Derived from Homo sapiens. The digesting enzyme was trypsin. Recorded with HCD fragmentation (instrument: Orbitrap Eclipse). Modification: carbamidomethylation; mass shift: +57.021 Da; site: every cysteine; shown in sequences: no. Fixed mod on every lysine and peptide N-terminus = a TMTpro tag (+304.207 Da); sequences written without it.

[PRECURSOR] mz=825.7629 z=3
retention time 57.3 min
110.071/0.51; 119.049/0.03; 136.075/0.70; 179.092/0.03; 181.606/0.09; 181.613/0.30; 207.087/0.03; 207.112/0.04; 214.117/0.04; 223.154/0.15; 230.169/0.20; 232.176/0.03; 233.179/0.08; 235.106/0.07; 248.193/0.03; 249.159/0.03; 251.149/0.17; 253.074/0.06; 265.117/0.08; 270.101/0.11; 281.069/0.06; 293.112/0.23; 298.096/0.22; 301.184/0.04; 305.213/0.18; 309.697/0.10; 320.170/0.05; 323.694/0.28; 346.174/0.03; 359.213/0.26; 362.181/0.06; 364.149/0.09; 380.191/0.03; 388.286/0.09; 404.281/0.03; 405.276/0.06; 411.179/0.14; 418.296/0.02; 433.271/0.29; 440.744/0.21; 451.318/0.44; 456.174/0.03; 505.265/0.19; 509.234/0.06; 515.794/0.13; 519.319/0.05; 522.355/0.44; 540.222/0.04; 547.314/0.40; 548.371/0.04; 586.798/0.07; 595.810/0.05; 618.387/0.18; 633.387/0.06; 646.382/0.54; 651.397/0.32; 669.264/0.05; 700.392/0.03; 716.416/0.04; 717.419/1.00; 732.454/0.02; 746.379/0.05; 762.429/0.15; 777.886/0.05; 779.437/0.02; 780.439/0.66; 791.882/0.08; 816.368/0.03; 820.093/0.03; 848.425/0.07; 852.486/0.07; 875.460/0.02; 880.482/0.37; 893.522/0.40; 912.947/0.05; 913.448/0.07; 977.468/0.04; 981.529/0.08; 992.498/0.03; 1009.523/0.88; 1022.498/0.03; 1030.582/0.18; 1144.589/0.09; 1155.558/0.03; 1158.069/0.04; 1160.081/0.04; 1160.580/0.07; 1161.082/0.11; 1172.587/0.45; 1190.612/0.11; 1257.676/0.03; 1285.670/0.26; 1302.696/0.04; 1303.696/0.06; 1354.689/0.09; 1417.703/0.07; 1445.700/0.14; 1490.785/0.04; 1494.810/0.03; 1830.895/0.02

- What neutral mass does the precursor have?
  From (m/z − 1.00728) × 3 we get 2474.267 Da.

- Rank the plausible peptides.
  QNVAYEYLCHLEEAK (99%)

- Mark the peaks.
  110.071: imm. H, 136.075: imm. Y, 207.112: internal AY-CO, 214.117: internal NV, 223.154: internal HL-CO, 235.106: internal AY, 251.149: internal HL, 265.117: internal YE-CO, 270.101: internal CH-CO, 293.112: internal YE, 298.096: internal CH, 305.213: cleaved tag, 362.181: internal HLE-H2O, 364.149: internal AYE, 380.191: internal HLE, 405.276: a1, 411.179: internal LCH, 433.271: b1, 451.318: y1, 456.174: internal YEY, 509.234: internal HLEE, 515.794: y6++, 519.319: a2, 522.355: y2, 540.222: internal CHLE, 547.314: b2, 595.810: y7++, 618.387: a3, 633.387: y3-H2O, 646.382: b3, 651.397: y3, 700.392: b4-NH3, 717.419: b4, 762.429: y4-H2O, 780.439: y4, 791.882: b10++, 820.093: parent-NH3+++, 848.425: b11++, 852.486: a5, 880.482: b5, 893.522: y5, 912.947: b12++, 913.448: b12++ isotope, 977.468: b13++, 981.529: a6, 992.498: b6-NH3, 1009.523: b6, 1030.582: y6, 1144.589: a7, 1155.558: b7-NH3, 1172.587: b7, 1190.612: y7, 1257.676: a8, 1285.670: b8, 1303.696: y8, 1417.703: a9, 1445.700: b9

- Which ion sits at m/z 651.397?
  What appears at m/z 651.397 is y3, namely the last 3 residues (EAK), charge 1+.